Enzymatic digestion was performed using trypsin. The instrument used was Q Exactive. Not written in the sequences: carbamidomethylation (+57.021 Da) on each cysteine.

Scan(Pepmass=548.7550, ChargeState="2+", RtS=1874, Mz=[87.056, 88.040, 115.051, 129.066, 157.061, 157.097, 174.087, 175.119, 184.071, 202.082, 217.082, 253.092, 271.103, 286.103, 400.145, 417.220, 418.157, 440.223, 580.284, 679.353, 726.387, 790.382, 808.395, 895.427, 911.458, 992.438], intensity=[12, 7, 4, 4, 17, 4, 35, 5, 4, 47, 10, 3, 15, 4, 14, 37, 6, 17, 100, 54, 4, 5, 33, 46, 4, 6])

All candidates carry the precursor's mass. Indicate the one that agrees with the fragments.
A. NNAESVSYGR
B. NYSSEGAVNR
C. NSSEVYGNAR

Best fit: C
Looking at matched b and y ions, we get 1 for A, 1 for B and 8 for C.

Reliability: very high
Peak assignments: a1 87.056, a2 174.087, y1 175.119, b2-H2O 184.071, b2 202.082, SE internal 217.082, b3-H2O 271.103, b4-H2O 400.145, y4 417.220, b4 418.157, y5 580.284, y6 679.353, y7-H2O 790.382, y7 808.395, y8 895.427